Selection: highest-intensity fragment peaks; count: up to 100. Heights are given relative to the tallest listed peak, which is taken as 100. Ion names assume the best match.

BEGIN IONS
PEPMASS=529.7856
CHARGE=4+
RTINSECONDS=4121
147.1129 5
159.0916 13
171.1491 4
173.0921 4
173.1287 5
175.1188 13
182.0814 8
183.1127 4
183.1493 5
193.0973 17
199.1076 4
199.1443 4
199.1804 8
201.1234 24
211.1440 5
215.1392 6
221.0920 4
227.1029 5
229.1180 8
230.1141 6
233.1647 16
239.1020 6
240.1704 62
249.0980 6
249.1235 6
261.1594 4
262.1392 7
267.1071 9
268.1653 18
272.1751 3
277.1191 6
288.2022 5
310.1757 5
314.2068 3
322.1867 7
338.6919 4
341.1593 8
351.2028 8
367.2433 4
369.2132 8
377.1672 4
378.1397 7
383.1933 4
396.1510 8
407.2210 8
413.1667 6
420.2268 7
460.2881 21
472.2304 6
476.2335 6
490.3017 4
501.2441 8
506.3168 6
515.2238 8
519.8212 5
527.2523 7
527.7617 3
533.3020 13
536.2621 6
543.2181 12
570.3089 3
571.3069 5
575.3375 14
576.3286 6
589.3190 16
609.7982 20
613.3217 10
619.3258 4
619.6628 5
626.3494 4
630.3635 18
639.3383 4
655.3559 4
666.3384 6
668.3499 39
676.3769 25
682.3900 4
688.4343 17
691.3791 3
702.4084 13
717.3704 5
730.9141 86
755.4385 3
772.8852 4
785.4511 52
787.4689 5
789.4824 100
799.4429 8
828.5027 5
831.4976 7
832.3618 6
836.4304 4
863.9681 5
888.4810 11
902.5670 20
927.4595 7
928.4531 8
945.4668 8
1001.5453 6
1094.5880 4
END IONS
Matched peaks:
y1 175.1188
a2 233.1647
b2 261.1594
y2 288.2022
int. PIR 367.2433
int. EEH-18 378.1397
int. EEH 396.1510
y4 460.2881
y14(3+) 533.3020
int. FEEH 543.2181
y16(3+) 619.3258
y16(3+)+i 619.6628
b11(2+) 666.3384
y17(3+) 668.3499
int. PIRPPD 676.3769
y12(2+) 682.3900
y13(2+) 730.9141
y7 785.4511
y14(2+) 799.4429
y15(2+) 863.9681
y10 1094.5880
Assignment: IFEEHPIRPPDPLDTAIR
Match probability: 99%
Modifications: none
Elemental formula: C96H150N26O28
Calculated monoisotopic mass: 2115.1113 Da
Error: +0.9 ppm
Matched intensity: 32%
Backbone bonds with an ion: 11 of 17
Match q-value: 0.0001
Protein: Ribosomal protein L10e (GL50803_0010341, A8B2F3)
Position in protein: 250-267
Order not shown by the fragments: I7-R8, P9-D11, P12-D14, T15-A16

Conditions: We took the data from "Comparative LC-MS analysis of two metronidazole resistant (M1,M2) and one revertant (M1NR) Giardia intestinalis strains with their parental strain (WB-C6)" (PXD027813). Derived from Giardia lamblia ATCC 50803. The sample: material: trophozoite cells; medium: TYI-S-33; strain: WB-C6; genotype: parental, metronidazole sensitive. Proteolytic enzyme: trypsin. How were the spectra acquired? On Q Exactive Plus, using HCD.